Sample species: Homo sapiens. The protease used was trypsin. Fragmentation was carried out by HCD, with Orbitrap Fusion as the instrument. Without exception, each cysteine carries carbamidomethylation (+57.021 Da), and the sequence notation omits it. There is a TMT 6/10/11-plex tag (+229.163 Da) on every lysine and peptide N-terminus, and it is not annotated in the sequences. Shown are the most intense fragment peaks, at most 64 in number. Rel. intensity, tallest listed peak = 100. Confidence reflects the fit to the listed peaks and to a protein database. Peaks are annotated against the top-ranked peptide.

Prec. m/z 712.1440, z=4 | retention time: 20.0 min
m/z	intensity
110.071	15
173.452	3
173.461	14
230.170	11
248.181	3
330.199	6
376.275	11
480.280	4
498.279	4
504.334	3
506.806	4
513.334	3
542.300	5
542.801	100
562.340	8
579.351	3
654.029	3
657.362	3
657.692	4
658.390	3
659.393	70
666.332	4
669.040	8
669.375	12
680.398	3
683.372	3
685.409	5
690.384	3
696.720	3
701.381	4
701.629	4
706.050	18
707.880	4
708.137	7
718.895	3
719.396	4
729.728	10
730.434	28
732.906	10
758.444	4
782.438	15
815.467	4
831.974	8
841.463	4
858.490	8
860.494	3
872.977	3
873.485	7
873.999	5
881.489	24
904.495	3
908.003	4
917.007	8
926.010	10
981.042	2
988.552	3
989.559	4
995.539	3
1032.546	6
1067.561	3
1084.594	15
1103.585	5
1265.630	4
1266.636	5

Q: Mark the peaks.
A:
y(1) +K	376.275
y(3) +GE	562.340
y(4) +P	659.393
y(4) 2+	330.199
y(5) +A	730.434
y(6) +Q	858.490
y(7) +H	995.539
y(7) 2+	498.279
y(15) 2+	881.489
b(4)	685.409
b(7) +RQD	1084.594
b(7) 2+	542.801
b(10) 2+ +PPS	683.372
b(11) 2+ +V	732.906
b(12) 2+ +V	782.438
b(13) 2+ +V	831.974
b(15) 2+ +TS	926.010
b(17) 3+ +HQ	706.050
b(18) 3+ +A	729.728
y(6)-NH3	841.463
y(15)-NH3 2+	872.977
b(7)-NH3	1067.561
b(14)-H2O 2+	873.485
b(15)-H2O 2+	917.007
int. PPSVV	480.280
int. PPSVVV	579.351
imm H	110.071
cleaved tag	230.170

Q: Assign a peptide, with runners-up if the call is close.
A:
1) NILDRQDPPSVVVTSHQAPGEK - very strong

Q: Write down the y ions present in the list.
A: y1, y3, y4, y5, y6, y7 and y15.